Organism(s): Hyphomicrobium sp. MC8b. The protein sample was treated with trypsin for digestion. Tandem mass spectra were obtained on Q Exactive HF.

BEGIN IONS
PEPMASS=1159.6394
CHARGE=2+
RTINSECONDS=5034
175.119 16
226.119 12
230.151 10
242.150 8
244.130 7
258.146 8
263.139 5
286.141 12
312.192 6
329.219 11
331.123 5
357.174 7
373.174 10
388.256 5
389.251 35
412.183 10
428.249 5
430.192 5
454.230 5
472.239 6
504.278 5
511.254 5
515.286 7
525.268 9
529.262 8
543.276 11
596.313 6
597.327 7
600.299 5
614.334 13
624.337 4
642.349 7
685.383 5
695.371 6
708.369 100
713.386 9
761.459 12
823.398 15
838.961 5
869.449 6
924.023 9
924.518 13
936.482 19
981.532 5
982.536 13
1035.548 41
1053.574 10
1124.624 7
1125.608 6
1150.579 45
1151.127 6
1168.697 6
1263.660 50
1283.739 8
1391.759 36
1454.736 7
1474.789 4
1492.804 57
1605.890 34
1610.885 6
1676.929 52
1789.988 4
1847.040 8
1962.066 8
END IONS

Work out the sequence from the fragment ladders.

The 2+ precursor at m/z 1159.6394 corresponds to a neutral mass of 2317.264 Da.

y series, reading in from the C-terminus, initial value water plus a proton (19.018):
y1 175.119: +156.101 = R
y3 389.251: +214.132 = tentatively L/I + T, order unknown
y4 504.278: +115.027 = D
y6 708.369: +204.091 = tentatively F + G, order unknown
y7 823.398: +115.029 = D
y8 936.482: +113.084 = L/I
y9 1035.548: +99.066 = V
y10 1150.579: +115.031 = D
y11 1263.660: +113.081 = L/I
y12 1391.759: +128.099 = K
y13 1492.804: +101.045 = T
y14 1605.890: +113.086 = L/I
y15 1676.929: +71.039 = A
y17 1847.040: +170.111 = tentatively A + V, or G + L/I, order unknown
y18 1962.066: +115.026 = D
From the final y ion to the full peptide (MH+): 356.21 = a gap, not read here

Reading the b ions from the N-terminus, with a proton (1.007) as the start:
b 244.130: +243.123 = tentatively D + K, or R + S, order unknown
b 472.239: +228.109 = tentatively D + L/I, or E + V, or M + P, order unknown
b 529.262: +57.023 = G
b 642.349: +113.087 = L/I
b 713.386: +71.037 = A
b 1168.697: +455.311 = a gap, not read here
b 1283.739: +115.042 = D

Joining the ladders at b 244.130 and y 1962.066: 113.08 = L/I

From these steps alone: [243.123 Da]LDGLALTKLDVLD[204.091 Da]D[214.132 Da]R. L = Leu or Ile.

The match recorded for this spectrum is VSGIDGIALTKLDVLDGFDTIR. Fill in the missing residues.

243.123 = VSG (calculated 243.122)
204.091 = GF (calculated 204.090)
214.132 = TI (calculated 214.132)
Total: 2317.253 Da calculated, 2317.264 Da from the precursor.

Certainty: very strong
Annotated peaks: y1 175.119, y3 389.251, y4 504.278, y6 708.369, y7 823.398, y8 936.482, y9 1035.548, y10 1150.579, y11 1263.660, y12 1391.759, y13 1492.804, y14 1605.890, y15 1676.929, y15^2 838.961, y16 1789.988, y17 1847.040, y17^2 924.023, y18 1962.066, y18^2 981.532, b3 244.130, b5 472.239, b6 529.262, b7 642.349, b8 713.386, b12 1168.697, b13 1283.739, b16 1610.885, y13-H2O 1474.789, b3-H2O 226.119, b5-H2O 454.230, b6-H2O 511.254, b7-H2O 624.337, b8-H2O 695.371, precursor-NH3^2 1151.127, internal-TK 230.151, internal-GIA 242.150, internal-SGI 258.146, internal-GID 286.141, internal-SGID 373.174, y17^2+i 924.518